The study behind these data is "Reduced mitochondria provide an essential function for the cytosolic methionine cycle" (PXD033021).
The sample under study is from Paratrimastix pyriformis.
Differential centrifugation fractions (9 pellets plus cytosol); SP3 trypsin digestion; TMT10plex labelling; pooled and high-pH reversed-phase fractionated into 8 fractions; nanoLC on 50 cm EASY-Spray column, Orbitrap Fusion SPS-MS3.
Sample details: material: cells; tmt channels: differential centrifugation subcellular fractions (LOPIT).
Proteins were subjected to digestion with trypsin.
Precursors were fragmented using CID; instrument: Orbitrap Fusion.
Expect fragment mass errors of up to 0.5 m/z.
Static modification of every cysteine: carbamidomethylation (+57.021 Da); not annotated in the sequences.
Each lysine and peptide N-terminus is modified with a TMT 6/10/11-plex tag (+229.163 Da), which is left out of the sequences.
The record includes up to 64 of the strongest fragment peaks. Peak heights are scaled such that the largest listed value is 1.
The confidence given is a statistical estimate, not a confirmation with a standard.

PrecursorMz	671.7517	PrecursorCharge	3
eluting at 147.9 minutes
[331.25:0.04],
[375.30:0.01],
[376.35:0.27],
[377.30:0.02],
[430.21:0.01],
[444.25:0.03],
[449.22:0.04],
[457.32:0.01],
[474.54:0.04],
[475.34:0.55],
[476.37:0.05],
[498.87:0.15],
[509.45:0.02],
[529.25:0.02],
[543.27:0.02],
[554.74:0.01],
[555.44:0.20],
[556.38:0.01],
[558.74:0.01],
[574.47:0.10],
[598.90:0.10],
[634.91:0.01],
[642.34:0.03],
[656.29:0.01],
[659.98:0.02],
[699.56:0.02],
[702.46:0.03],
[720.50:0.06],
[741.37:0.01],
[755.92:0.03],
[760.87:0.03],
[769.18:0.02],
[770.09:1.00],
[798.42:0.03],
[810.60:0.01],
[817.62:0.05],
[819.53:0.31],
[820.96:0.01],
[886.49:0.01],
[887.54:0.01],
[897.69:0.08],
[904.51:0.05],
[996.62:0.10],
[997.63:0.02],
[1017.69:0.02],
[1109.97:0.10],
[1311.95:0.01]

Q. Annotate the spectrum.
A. 376.35: y1 +K, 475.34: y2 +V, 574.47: y3 +V, 702.46: y4 +Q, 817.62: y5 +D, 904.51: y6 +S, 897.69: b7, 449.22: b7(2+), 996.62: b8 +V, 498.87: b8(2+), 555.44: b9(2+) +I, 598.90: b10(2+) +S, 720.50: b12(2+) +DQ, 770.09: b13(2+) +V, 819.53: b14(2+) +V, 377.30: y1 13C, 476.37: y2 13C, 997.63: b8 13C

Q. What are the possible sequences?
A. LGLADVVVISDQVVK [0.99]

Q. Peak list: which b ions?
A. b7, b8, b9, b10, b12, b13 and b14.

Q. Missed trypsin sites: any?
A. None were missed.

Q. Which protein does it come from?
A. Uncharacterized protein (PAPYR_5319, A0ABQ8UHT7), residues 250 to 264.

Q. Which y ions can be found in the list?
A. y1, y2, y3, y4, y5 and y6.